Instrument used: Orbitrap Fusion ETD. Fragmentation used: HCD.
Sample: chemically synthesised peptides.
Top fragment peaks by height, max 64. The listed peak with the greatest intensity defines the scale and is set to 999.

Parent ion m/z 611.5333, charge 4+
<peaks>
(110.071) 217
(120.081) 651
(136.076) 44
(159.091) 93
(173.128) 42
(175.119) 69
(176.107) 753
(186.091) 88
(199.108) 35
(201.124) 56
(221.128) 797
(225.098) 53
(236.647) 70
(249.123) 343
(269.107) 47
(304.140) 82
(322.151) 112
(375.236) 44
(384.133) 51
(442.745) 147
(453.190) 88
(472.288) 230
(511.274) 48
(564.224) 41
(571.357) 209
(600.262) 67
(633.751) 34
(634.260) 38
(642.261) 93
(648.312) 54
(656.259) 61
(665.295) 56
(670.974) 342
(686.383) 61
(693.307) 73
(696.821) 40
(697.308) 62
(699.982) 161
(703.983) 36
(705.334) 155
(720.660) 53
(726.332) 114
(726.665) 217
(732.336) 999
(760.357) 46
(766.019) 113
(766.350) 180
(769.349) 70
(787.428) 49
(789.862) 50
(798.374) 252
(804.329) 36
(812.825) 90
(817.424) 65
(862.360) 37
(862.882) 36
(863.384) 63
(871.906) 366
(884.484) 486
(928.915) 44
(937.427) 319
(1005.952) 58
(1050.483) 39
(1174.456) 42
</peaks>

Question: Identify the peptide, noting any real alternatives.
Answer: FTPSHMFWNC(+57.02)NHPTDVPSIR (99%)

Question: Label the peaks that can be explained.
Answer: 110.071 immonium H, 120.081 immonium F, 159.091 immonium W, 173.128 int. SI-CO, 175.119 y1, 199.108 int. TP, 201.124 int. SI, 221.128 a2, 225.098 int. SH, 236.647 y4(2+), 249.123 b2, 269.107 int. HM, 304.140 int. PSH-H2O, 322.151 int. PSH, 375.236 y3, 442.745 y8(2+), 453.190 int. PSHM, 472.288 y4, 511.274 y9(2+), 571.357 y5, 600.262 int. PSHMF, 648.312 y11(2+), 670.974 y16(3+), 686.383 y6, 696.821 y12-NH3(2+), 699.982 y17(3+), 705.334 y12(2+), 732.336 y18(3+), 766.019 y19(3+), 766.350 y19(3+)+i, 787.428 y7, 789.862 y13-NH3(2+), 798.374 y13(2+), 871.906 y14(2+), 884.484 y8, 928.915 y15-NH3(2+), 937.427 y15(2+), 1005.952 y16(2+)

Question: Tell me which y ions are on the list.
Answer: y1, y3, y4, y5, y6, y7, y8, y9, y11, y12, y13, y14, y15, y16, y17, y18 and y19.

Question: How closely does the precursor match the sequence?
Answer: m/z (calc) = 611.5322; error = +1.8 ppm.

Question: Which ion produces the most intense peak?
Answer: m/z 732.336 corresponds to y18(3+), i.e. the last 18 residues (PSHMFWNCNHPTDVPSIR), charge 3+.